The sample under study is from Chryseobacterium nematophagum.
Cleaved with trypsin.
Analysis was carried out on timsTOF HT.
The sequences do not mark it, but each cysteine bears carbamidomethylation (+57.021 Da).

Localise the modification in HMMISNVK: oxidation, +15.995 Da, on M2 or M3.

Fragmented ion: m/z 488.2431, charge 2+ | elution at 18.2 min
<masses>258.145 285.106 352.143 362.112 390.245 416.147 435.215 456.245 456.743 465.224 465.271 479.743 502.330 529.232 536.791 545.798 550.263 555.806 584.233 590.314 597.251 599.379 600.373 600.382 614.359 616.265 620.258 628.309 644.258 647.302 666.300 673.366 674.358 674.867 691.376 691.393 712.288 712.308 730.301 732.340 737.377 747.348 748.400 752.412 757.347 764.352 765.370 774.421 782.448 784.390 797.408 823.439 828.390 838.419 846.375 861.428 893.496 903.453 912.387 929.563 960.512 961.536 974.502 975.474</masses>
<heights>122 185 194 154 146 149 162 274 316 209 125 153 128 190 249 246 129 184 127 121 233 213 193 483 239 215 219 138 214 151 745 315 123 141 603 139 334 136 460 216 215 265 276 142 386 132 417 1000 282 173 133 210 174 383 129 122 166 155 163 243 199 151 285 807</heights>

It sits on M2: HM[Oxidation]MISNVK. Modification at M2 explains b2 at 285.106 and y6 at 691.376; modification at M3 does not.

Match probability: 0.98
Annotation: 285.11 [b2] | 416.15 [b3] | 456.25 [prec-CH4SO²⁺] | 456.74 [prec-CH4SO²⁺ isotope] | 529.23 [b4] | 616.27 [b5] | 673.37 [y6-H2O] | 674.36 [y6-NH3] | 691.38 [y6] | 712.29 [b6-H2O] | 730.30 [b6] | 774.42 [y7-CH4SO] | 838.42 [y7]